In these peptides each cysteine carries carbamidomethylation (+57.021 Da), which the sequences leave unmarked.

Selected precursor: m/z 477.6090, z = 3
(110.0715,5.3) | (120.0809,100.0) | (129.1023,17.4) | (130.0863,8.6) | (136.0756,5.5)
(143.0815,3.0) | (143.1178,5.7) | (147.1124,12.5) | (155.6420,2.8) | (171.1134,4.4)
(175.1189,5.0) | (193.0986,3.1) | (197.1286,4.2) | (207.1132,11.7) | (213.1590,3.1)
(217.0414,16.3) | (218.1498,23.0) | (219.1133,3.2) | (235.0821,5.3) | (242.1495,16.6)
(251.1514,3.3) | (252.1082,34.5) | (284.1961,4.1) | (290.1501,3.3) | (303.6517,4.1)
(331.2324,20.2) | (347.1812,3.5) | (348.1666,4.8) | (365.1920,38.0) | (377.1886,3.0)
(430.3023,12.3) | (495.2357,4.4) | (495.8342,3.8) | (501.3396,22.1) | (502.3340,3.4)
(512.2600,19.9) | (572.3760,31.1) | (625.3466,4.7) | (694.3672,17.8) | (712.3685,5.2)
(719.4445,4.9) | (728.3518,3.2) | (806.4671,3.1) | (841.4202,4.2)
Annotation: 147.1124 -> y1 +K, 218.1498 -> y2 +A, 331.2324 -> y3 +L, 430.3023 -> y4 +V, 501.3396 -> y5 +A, 572.3760 -> y6 +A, 719.4445 -> y7 +F, 806.4671 -> y8 +S, 252.1082 -> b2 +NH, 365.1920 -> b3 +L, 512.2600 -> b4 +F, 625.3466 -> b5 +L, 712.3685 -> b6 +S, 129.1023 -> y1-H2O, 130.0863 -> y1-NH3, 235.0821 -> b2-NH3, 347.1812 -> b3-H2O, 348.1666 -> b3-NH3, 495.2357 -> b4-NH3, 694.3672 -> b6-H2O, 143.0815 -> int. AA, 143.1178 -> int. AV-CO, 171.1134 -> int. AV, 213.1590 -> int. VL, 219.1133 -> int. FA, 242.1495 -> int. AAV, 251.1514 -> int. HL, 284.1961 -> int. AVL, 290.1501 -> int. FAA, 110.0715 -> imm H, 120.0809 -> imm F
Candidate sequences:
* NHLFLSFAAVLAK: very high, 99%
Elemental formula: C69H107N17O16
Cleavages seen: 11 of 12
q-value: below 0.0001
From protein: 7-cyano-7-deazaguanine synthase (queC, Q8DUK7)
Position in protein: 97-109
Species: Streptococcus mutans
Measured neutral mass: 1429.805 Da
Order not fixed by the main ion series: N1-H2

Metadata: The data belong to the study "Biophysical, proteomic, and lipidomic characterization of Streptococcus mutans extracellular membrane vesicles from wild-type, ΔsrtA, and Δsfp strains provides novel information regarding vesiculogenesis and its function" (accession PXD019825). The origin of the sample is Streptococcus mutans serotype C. The digestion used trypsin. The spectra were recorded on Q Exactive HF.